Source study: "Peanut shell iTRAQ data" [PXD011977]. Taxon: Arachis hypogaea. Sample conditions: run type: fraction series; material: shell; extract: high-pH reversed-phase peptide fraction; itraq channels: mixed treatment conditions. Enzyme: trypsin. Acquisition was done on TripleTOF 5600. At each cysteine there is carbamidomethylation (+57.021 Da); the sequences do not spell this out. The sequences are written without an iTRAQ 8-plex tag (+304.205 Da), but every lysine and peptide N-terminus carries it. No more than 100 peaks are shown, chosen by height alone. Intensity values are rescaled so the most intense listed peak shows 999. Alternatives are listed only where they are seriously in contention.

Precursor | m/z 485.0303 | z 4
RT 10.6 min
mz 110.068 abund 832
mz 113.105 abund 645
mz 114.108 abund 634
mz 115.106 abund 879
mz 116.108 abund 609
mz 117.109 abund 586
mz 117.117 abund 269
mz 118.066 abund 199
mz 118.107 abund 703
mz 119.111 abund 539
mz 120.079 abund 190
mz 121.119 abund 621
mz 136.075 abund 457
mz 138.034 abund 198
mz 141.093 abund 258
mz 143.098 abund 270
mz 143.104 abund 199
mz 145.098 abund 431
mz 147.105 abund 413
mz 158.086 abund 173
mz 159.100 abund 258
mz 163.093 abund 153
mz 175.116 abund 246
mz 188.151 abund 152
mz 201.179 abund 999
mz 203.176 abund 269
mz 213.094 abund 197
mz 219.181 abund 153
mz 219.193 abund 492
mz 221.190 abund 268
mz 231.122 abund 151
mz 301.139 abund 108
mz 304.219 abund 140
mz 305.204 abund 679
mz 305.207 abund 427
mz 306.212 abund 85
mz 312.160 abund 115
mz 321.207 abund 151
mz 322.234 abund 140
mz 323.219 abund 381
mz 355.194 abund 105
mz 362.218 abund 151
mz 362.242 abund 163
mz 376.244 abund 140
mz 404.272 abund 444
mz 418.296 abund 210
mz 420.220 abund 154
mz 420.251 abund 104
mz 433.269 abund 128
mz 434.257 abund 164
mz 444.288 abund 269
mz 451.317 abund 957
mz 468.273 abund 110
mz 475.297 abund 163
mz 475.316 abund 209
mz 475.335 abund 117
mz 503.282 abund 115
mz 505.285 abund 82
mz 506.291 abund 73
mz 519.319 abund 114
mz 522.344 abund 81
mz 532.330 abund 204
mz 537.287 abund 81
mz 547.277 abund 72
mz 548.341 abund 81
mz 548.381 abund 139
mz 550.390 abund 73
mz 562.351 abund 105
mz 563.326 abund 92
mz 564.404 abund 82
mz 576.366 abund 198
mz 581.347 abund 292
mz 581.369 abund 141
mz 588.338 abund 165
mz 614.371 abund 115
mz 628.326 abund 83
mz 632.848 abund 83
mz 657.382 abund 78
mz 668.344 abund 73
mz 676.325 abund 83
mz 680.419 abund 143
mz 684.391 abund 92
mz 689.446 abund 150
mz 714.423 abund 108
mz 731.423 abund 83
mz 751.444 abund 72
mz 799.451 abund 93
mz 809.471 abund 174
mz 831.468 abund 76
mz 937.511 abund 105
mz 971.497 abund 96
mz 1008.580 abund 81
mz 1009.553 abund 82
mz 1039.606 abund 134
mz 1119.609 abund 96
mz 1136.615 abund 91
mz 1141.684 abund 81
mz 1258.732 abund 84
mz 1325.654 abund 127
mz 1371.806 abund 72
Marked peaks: 175.116 y1 +R; 444.288 y4 +VAV; 581.347 y5 +H; 680.419 y6 +V; 809.471 y7 +E; 937.511 y8 +Q; 1136.615 y10 +QA; 632.848 y11 2+ +Q; 404.272 b1 +V; 475.316 b2 +A; 576.366 b3 +T; 1119.609 y10-NH3; 548.381 a3; 110.068 immonium H; 113.105 reporter; 114.108 reporter; 115.106 reporter; 116.108 reporter; 117.109 reporter; 117.117 reporter; 118.107 reporter; 119.111 reporter; 121.119 reporter
Top hit: VATPQQAQEVHVAVR
How sure: strong
Alternative assignments: nothing close
Precursor mass error: +6.4 ppm | Share of listed intensity explained: 38% | Observed mass: 1936.092 Da